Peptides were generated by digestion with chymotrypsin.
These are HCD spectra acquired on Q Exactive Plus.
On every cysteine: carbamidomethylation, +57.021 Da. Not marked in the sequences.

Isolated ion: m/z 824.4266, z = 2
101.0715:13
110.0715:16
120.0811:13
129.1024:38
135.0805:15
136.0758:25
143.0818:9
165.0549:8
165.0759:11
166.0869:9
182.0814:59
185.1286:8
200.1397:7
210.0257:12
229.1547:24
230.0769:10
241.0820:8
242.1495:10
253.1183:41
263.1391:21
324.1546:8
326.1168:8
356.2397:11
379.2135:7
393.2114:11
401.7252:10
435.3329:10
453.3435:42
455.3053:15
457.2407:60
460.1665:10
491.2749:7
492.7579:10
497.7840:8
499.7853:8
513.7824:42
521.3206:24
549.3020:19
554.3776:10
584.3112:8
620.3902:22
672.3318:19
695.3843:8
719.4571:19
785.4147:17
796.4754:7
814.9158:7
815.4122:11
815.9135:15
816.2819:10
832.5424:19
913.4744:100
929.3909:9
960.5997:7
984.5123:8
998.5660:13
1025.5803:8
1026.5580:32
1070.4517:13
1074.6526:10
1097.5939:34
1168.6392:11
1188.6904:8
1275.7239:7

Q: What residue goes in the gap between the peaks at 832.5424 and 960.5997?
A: For a gap of 128.0573, the match is glutamine (Q), with residue mass 128.0586.

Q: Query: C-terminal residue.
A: Phenylalanine [F].

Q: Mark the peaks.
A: 166.0869 -> y1, 521.3206 -> y4, 620.3902 -> y5, 719.4571 -> y6, 832.5424 -> y7, 960.5997 -> y8, 1074.6526 -> y9, 1188.6904 -> y10, 1275.7239 -> y11, 695.3843 -> y12 2+, 460.1665 -> b4, 929.3909 -> b8, 241.0820 -> b2-H2O, 815.9135 -> precursor-NH3 2+, 101.0715 -> imm(Q), 120.0811 -> imm(F)

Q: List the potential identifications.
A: [+42.0106]-TDNSNNQLVVRAKF (99%)

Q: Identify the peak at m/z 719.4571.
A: m/z 719.4571 is assigned as y6, that is, the last 6 residues (VVRAKF), charge 1+.